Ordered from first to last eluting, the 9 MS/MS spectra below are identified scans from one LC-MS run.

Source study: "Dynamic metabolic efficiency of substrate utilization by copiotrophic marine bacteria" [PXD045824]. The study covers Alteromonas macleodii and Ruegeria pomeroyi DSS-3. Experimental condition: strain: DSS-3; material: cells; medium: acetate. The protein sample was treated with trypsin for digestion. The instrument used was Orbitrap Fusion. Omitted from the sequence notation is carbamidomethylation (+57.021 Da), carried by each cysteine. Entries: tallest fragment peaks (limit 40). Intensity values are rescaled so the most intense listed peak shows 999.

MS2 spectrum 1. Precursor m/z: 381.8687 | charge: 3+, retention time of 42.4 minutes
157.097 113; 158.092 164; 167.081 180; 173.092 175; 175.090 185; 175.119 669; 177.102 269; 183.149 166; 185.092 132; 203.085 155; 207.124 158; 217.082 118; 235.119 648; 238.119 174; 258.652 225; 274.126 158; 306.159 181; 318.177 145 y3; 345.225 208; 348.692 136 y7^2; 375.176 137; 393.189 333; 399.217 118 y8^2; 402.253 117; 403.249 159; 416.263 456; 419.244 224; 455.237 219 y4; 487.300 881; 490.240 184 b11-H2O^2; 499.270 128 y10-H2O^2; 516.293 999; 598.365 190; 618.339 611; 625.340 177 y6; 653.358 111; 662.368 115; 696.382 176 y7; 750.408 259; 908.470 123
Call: AGFATAAVHGNK - 90%
Matched intensity: 13%
Bonds covered: 5 of 11
Organism: Ruegeria pomeroyi
Looks chimeric with: HPSAPHPLMR (3+, m/z 381.53): 175.12: y1; 235.12: b2; 306.16: y2; 393.19: b4; 419.24: y3; 653.36: y5; 750.41: y6

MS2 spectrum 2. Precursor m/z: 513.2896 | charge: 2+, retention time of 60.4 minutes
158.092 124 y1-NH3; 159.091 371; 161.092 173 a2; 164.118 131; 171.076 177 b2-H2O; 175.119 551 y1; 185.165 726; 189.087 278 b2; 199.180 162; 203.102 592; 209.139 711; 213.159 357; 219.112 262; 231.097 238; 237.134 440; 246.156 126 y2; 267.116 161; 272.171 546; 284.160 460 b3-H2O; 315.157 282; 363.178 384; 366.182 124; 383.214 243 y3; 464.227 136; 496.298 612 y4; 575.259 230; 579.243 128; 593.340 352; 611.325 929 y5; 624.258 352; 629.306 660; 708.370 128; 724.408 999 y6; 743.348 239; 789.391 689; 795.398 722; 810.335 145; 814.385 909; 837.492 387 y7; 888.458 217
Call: STIIDIHAR - 99%
Matched intensity: 33%
Bonds covered: 7 of 8
Organism: Ruegeria pomeroyi
Looks chimeric with: HVTIPDMGR (2+, m/z 513.26): 237.13: b2; 363.18: y3; 575.26: y5; 789.39: y7; 888.46: y8

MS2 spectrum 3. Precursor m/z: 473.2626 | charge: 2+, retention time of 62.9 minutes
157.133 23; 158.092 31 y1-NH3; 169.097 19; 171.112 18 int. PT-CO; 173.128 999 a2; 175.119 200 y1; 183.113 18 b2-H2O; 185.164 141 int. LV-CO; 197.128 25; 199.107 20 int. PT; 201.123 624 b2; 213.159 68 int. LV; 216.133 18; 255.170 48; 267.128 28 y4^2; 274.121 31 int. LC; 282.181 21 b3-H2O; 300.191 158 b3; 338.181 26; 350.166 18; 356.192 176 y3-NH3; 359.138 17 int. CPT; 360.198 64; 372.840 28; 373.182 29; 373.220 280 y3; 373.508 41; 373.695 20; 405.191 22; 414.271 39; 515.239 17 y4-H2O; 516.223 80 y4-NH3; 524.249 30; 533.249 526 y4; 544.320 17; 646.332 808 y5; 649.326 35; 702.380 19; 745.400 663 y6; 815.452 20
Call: SLVLCPTR - 99%
Matched intensity: 90%
Bonds covered: 5 of 7
Organism: Ruegeria pomeroyi

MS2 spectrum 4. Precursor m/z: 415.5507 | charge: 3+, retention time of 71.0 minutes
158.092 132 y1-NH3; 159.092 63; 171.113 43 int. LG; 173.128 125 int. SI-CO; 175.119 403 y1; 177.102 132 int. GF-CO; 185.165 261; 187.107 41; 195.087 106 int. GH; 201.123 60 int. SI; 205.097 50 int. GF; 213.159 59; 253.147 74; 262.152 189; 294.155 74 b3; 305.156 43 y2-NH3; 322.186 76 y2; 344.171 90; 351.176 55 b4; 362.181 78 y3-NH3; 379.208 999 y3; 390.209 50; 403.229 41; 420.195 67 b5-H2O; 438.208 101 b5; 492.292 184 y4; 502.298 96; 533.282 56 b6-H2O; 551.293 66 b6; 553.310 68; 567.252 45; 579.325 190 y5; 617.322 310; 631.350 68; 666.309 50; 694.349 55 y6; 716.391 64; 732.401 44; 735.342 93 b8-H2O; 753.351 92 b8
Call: VGHGSIDSLGFR - 99%
Matched intensity: 67%
Bonds covered: 9 of 11
Organism: Ruegeria pomeroyi

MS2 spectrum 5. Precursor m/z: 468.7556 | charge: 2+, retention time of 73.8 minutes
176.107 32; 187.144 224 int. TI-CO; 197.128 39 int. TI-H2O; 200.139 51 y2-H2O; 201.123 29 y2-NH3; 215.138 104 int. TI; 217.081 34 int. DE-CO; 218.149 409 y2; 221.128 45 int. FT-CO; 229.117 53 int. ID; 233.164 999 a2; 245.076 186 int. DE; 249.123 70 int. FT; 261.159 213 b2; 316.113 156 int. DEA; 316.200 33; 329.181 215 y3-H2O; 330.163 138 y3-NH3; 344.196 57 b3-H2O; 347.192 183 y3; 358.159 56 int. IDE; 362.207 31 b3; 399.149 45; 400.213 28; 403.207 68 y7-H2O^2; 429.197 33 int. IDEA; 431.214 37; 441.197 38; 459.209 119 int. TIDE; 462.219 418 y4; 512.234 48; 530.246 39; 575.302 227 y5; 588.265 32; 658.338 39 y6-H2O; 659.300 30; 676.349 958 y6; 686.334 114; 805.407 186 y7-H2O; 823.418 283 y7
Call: LFTIDEAK - 99%
Matched intensity: 92%
Bonds covered: 6 of 7
Organism: Ruegeria pomeroyi

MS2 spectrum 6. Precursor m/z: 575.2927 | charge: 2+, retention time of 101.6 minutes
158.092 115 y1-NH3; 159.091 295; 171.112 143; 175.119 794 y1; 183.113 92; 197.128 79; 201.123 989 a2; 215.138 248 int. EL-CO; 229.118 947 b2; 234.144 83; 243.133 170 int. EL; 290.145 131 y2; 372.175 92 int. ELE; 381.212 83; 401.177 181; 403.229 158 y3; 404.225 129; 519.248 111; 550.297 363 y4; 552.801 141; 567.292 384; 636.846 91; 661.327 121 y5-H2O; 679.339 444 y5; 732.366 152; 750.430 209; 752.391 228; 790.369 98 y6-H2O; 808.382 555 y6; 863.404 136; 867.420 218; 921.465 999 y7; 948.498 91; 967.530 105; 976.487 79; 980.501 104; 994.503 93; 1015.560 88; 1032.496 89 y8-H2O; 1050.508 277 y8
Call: VELEEFLDR - 99%
Matched intensity: 67%
Bonds covered: 8 of 8
Organism: Ruegeria pomeroyi
Looks chimeric with: GLLDGSLNFSK (2+, m/z 575.81): 171.11: b2; 234.14: y2; 381.21: y3; 752.39: y7; 867.42: y8; 980.50: y9

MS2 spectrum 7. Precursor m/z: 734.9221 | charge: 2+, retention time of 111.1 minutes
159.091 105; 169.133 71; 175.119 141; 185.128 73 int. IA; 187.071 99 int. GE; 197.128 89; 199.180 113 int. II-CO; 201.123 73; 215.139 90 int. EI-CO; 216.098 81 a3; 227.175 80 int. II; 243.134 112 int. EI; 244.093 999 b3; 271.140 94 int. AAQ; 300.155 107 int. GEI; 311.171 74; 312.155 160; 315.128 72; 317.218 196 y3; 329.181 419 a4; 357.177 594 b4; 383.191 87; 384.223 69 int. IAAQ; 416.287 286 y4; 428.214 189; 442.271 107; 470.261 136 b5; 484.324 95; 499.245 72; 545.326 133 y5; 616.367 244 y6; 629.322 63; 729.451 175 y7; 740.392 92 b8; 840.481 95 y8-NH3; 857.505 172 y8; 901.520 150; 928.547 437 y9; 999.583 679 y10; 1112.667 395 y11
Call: GGEIIAAQLAEVGIK - 99%
Matched intensity: 79%
Bonds covered: 10 of 14
Organism: Ruegeria pomeroyi

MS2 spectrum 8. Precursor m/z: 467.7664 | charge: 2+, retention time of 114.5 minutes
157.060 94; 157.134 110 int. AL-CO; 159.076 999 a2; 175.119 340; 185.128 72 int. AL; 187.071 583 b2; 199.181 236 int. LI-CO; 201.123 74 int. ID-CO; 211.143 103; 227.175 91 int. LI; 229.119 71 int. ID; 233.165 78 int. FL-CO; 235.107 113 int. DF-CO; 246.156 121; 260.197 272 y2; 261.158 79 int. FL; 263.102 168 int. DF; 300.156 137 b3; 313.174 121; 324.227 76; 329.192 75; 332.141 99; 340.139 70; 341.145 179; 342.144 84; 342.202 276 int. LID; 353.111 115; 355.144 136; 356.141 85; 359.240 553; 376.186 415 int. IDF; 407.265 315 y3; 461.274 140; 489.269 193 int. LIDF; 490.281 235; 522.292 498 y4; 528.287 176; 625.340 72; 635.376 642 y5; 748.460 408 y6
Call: DALIDFLK - 99%
Matched intensity: 67%
Bonds covered: 5 of 7
Organism: Ruegeria pomeroyi

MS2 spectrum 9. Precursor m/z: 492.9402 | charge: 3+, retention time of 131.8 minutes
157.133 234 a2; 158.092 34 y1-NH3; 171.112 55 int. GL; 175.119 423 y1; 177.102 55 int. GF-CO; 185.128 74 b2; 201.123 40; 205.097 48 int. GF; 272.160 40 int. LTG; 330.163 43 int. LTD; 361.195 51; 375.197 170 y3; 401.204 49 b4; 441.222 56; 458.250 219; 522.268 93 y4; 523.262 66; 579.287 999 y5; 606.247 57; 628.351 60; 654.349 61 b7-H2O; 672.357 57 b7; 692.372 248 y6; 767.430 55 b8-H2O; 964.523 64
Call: ALTDLTGLLGFAER - 99%
Matched intensity: 82%
Bonds covered: 8 of 13
Organism: Ruegeria pomeroyi